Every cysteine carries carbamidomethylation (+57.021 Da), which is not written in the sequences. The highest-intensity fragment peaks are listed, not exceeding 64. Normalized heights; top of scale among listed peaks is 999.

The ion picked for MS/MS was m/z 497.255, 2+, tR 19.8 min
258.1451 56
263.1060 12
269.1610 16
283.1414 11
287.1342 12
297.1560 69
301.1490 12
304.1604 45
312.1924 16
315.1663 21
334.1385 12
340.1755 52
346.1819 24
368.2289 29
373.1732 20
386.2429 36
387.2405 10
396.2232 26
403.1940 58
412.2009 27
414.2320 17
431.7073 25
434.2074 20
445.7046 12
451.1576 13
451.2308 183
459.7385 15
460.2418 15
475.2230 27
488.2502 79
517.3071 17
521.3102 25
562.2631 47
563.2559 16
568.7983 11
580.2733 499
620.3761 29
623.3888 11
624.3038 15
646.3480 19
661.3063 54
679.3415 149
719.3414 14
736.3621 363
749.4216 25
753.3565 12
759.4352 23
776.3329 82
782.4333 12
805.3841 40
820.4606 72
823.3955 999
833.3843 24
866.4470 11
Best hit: GLSGVEFER, probability 99%
Modified residues: none
Chemical formula: C43H68N12O15
Backbone bonds with an ion: 6 of 8
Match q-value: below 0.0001
Protein match: Polyketide synthase type I (MXAN_4529, Q1D3S6)
Location: 987-995
Organism: Myxococcus xanthus
Order not shown by the fragments: G1-L2, E8-R9
Peaks accounted for: 258.15 [b3], 287.13 [y2-NH3], 297.16 [b4-H2O], 304.16 [y2], 315.17 [b4], 340.18 [y5^2+], 386.24 [a5], 396.22 [b5-H2O], 403.19 [y7-H2O^2+], 412.20 [y7^2+], 414.23 [b5], 434.21 [y3-NH3], 451.23 [y3], 459.74 [y8-H2O^2+], 460.24 [y8-H2O^2+ isotope], 488.25 [prec-H2O^2+], 562.26 [y4-H2O], 580.27 [y4], 679.34 [y5], 719.34 [y6-NH3], 736.36 [y6], 805.38 [y7-H2O], 823.40 [y7]
Apparently also in the isolation window: TAAEVFGVAK, charge 2, m/z 496.77; its peaks: 373.17 [b4], 521.31 [y5], 620.38 [y6], 749.42 [y7], 820.46 [y8]

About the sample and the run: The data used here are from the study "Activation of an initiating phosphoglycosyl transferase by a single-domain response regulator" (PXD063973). Sample origin: Myxococcus xanthus DK 1622. Sample details: strain: DK1622 background; material: cells. Protease used: trypsin. MS2 spectra: HCD, acquired on Orbitrap Exploris 480.